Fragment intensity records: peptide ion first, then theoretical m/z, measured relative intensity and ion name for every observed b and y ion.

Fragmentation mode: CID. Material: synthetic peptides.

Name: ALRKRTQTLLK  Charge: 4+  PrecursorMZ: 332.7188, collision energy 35
147.113/33.1 (y1)
157.113/11.4 (b4^3)
171.118/3.1 (b3^2)
185.128/6.2 (b2)
187.144/6.6 (y3^2)
209.147/5.4 (b5^3)
235.166/3.8 (b4^2)
237.668/2.1 (y4^2)
242.829/11.3 (b6^3)
260.197/79.6 (y2)
287.184/5.3 (y7^3)
301.697/7.4 (y5^2)
313.216/89.6 (b5^2)
319.198/58.7 (b8^3)
329.882/0.3 (y8^3)
352.221/4.1 (y6^2)
356.893/36.0 (b9^3)
363.740/4.7 (b6^2)
373.281/31.3 (y3)
381.916/22.5 (y9^3)
394.587/25.5 (b10^3)
419.610/66.2 (y10^3)
427.770/24.3 (b7^2)
430.272/3.4 (y7^2)
469.325/28.6 (b4)
474.329/5.6 (y4)
478.293/36.3 (b8^2)
494.319/1.5 (y8^2)
534.835/100.0 (b9^2)
591.378/4.1 (b10^2)
602.387/0.1 (y5)
625.426/0.1 (b5)
703.435/0.2 (y6)

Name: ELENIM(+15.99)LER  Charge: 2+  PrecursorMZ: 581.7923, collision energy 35
175.119/6.5 (y1)
243.134/2.9 (b2)
304.162/16.2 (y2)
339.186/1.1 (y5^2)
372.177/1.5 (b3)
396.208/2.3 (y6^2)
417.246/32.4 (y3)
460.729/9.0 (y7^2)
486.219/2.4 (b4)
517.271/1.5 (y8^2)
564.281/100.0 (y4)
599.304/4.4 (b5)
677.365/15.8 (y5)
746.339/3.2 (b6)
791.408/20.6 (y6)
859.423/2.0 (b7)
920.451/14.9 (y7)
988.466/3.4 (b8)
1033.535/0.1 (y8)

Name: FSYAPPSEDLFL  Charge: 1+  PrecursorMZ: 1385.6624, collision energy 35
398.171/0.1 (b3)
469.208/0.1 (b4)
566.261/0.2 (b5)
663.314/0.1 (b6)
723.356/0.2 (y6)
750.346/0.9 (b7)
820.409/2.0 (y7)
879.388/4.7 (b8)
917.461/100.0 (y8)
988.499/10.2 (y9)
994.415/1.8 (b9)
1107.499/12.9 (b10)
1151.562/2.3 (y10)
1238.594/0.2 (y11)
1254.568/23.9 (b11)

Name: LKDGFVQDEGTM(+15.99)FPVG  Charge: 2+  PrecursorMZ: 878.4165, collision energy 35
272.160/18.8 (y3)
357.213/1.5 (b3)
414.235/1.6 (b4)
419.229/24.0 (y4)
452.232/1.7 (b8^2)
545.264/2.2 (b10^2)
561.303/8.8 (b5)
566.264/3.2 (y5)
660.372/29.7 (b6)
667.312/3.7 (y6)
669.306/2.6 (b12^2)
724.333/16.4 (y7)
742.840/9.4 (b13^2)
788.430/31.2 (b7)
791.366/18.1 (b14^2)
840.901/81.8 (b15^2)
853.376/18.9 (y8)
903.457/27.3 (b8)
968.403/18.9 (y9)
1032.500/30.2 (b9)
1089.521/5.6 (b10)
1096.462/22.1 (y10)
1190.569/9.1 (b11)
1195.530/11.3 (y11)
1337.604/33.7 (b12)
1342.598/1.6 (y12)
1399.620/1.4 (y13)
1484.673/100.0 (b13)
1514.647/4.8 (y14)
1581.725/0.2 (b14)

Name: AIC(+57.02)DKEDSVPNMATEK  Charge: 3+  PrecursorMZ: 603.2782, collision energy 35
185.128/1.1 (b2)
276.155/1.3 (y2)
345.159/1.9 (b3)
347.165/0.5 (y6^2)
359.165/0.9 (b6^2)
377.203/1.4 (y3)
395.692/83.3 (y7^2)
416.679/1.6 (b7^2)
445.226/3.6 (y8^2)
448.240/2.4 (y4)
460.186/6.4 (b4)
460.195/6.4 (b8^2)
488.742/1.4 (y9^2)
509.729/35.2 (b9^2)
546.255/1.0 (y10^2)
558.255/2.9 (b10^2)
579.281/3.4 (y5)
588.281/2.8 (b5)
610.777/1.5 (y11^2)
615.277/2.3 (b11^2)
674.824/1.7 (y12^2)
680.797/1.0 (b12^2)
693.324/3.3 (y6)
716.316/1.4 (b13^2)
717.324/2.5 (b6)
732.338/4.3 (y13^2)
766.840/2.6 (b14^2)
790.376/100.0 (y7)
812.353/34.6 (y14^2)
831.361/3.0 (b15^2)
832.351/1.9 (b7)
889.445/1.7 (y8)
919.383/11.6 (b8)
976.477/0.8 (y9)
1018.451/40.2 (b9)

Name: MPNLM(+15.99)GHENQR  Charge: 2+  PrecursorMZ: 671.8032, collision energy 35
229.101/4.6 (b2)
303.178/6.7 (y2)
342.165/3.0 (y5^2)
343.143/17.2 (b3)
399.175/1.3 (b7^2)
417.220/30.1 (y3)
444.193/6.7 (y7^2)
456.228/15.1 (b4)
500.735/14.4 (y8^2)
520.718/2.9 (b9^2)
546.263/28.0 (y4)
557.757/100.0 (y9^2)
603.263/28.1 (b5)
606.283/97.9 (y10^2)
660.284/2.9 (b6)
683.322/16.3 (y5)
740.343/75.6 (y6)
797.343/15.7 (b7)
887.379/47.3 (y7)
926.386/19.0 (b8)
1000.463/27.5 (y8)
1040.429/7.2 (b9)
1114.506/16.7 (y9)
1168.487/11.2 (b10)
1211.559/2.4 (y10)

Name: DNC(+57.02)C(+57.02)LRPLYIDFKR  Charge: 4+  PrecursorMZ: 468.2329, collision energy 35
152.111/0.3 (y2^2)
175.119/7.3 (y1)
189.108/1.5 (y4^3)
225.645/46.5 (y3^2)
230.077/12.6 (b2)
281.157/2.4 (y6^3)
283.158/2.4 (y4^2)
303.214/6.4 (y2)
339.700/4.1 (y5^2)
351.203/16.2 (y8^3)
390.108/7.0 (b3)
410.165/13.3 (b6^2)
421.232/9.8 (y6^2)
450.282/19.3 (y3)
458.692/3.2 (b7^2)
477.774/4.2 (y7^2)
515.234/7.3 (b8^2)
526.300/88.0 (y8^2)
547.618/100.0 (y12^3)
550.138/2.4 (b4)
565.309/10.2 (y4)
585.633/15.5 (y13^3)
596.766/11.1 (b9^2)
604.351/3.9 (y9^2)
653.308/5.3 (b10^2)
660.893/2.9 (y10^2)
663.223/2.2 (b5)
678.393/4.2 (y5)
710.821/5.4 (b11^2)
740.908/0.8 (y11^2)
784.355/1.4 (b12^2)
819.324/4.2 (b6)
841.457/5.5 (y6)
848.403/0.1 (b13^2)
916.376/0.2 (b7)
954.541/0.5 (y7)
1029.460/0.9 (b8)
1051.594/0.2 (y8)
1192.524/0.3 (b9)
1305.608/0.1 (b10)
1420.635/0.1 (b11)

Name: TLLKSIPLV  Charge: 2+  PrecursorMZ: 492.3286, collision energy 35
215.139/36.7 (b2)
231.170/4.3 (y2)
272.179/0.1 (b5^2)
328.223/91.9 (y3)
377.247/70.8 (b7^2)
385.263/1.6 (y7^2)
433.789/66.7 (b8^2)
441.307/5.7 (y4)
456.318/3.8 (b4)
528.339/2.7 (y5)
543.350/3.1 (b5)
656.434/100.0 (y6)
753.487/6.7 (b7)
769.518/97.7 (y7)
866.571/70.1 (b8)
882.602/0.4 (y8)

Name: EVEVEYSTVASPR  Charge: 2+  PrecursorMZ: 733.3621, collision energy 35
229.118/3.2 (b2)
272.172/32.3 (y2)
358.161/9.9 (b3)
359.198/100.0 (y7^2)
359.204/100.0 (y3)
430.241/62.5 (y4)
457.229/7.7 (b4)
505.251/0.5 (y9^2)
529.309/22.9 (y5)
554.785/2.0 (y10^2)
586.272/22.6 (b5)
619.307/5.9 (y11^2)
630.357/20.8 (y6)
668.841/1.3 (y12^2)
717.389/34.5 (y7)
749.335/11.3 (b6)
836.367/10.7 (b7)
880.452/45.7 (y8)
937.415/7.0 (b8)
1009.495/39.6 (y9)
1036.483/24.4 (b9)
1107.520/75.6 (b10)
1108.563/41.8 (y10)
1194.552/30.1 (b11)
1237.606/8.5 (y11)
1291.605/0.3 (b12)

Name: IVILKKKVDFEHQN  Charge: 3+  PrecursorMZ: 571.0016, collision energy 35
213.160/10.3 (b2)
261.119/3.2 (y2)
264.114/0.1 (y4^2)
284.215/0.1 (b5^2)
326.244/4.3 (b3)
337.648/0.2 (y5^2)
348.263/0.1 (b6^2)
395.162/0.2 (y6^2)
398.178/2.5 (y3)
412.310/5.1 (b7^2)
439.328/2.2 (b4)
444.696/0.3 (y7^2)
461.844/5.8 (b8^2)
508.743/2.9 (y8^2)
519.358/9.1 (b9^2)
527.221/40.1 (y4)
572.791/0.1 (y9^2)
592.892/1.0 (b10^2)
636.838/9.3 (y10^2)
657.413/5.2 (b11^2)
674.289/10.0 (y5)
693.380/15.5 (y11^2)
695.518/1.9 (b6)
725.943/31.4 (b12^2)
749.922/100.0 (y12^2)
789.316/5.2 (y6)
789.972/18.9 (b13^2)
799.457/12.5 (y13^2)
823.613/0.6 (b7)
888.385/5.1 (y7)
922.681/0.1 (b8)
1016.480/1.7 (y8)
1037.708/0.3 (b9)
1144.575/0.9 (y9)
1184.776/0.1 (b10)
1272.670/0.1 (y10)
1313.819/0.1 (b11)
1385.754/0.1 (y11)

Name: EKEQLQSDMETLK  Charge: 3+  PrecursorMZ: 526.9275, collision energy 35
181.126/0.1 (y3^2)
194.097/0.1 (b3^2)
245.647/0.2 (y4^2)
258.127/0.1 (b4^2)
258.145/0.1 (b2)
260.197/0.3 (y2)
311.167/0.7 (y5^2)
314.669/1.0 (b5^2)
361.245/3.8 (y3)
368.681/1.5 (y6^2)
378.698/1.3 (b6^2)
387.187/0.1 (b3)
412.197/5.3 (y7^2)
422.214/0.8 (b7^2)
476.226/8.9 (y8^2)
490.287/2.5 (y4)
515.246/100.0 (b4)
532.768/1.2 (y9^2)
545.248/0.1 (b9^2)
596.798/0.5 (y10^2)
609.769/0.5 (b10^2)
621.328/4.1 (y5)
628.330/2.5 (b5)
660.293/0.2 (b11^2)
661.319/0.7 (y11^2)
716.835/0.3 (b12^2)
736.355/4.7 (y6)
756.389/0.3 (b6)
823.387/19.2 (y7)
843.421/0.1 (b7)
951.445/1.3 (y8)
958.448/0.1 (b8)
1064.529/0.1 (y9)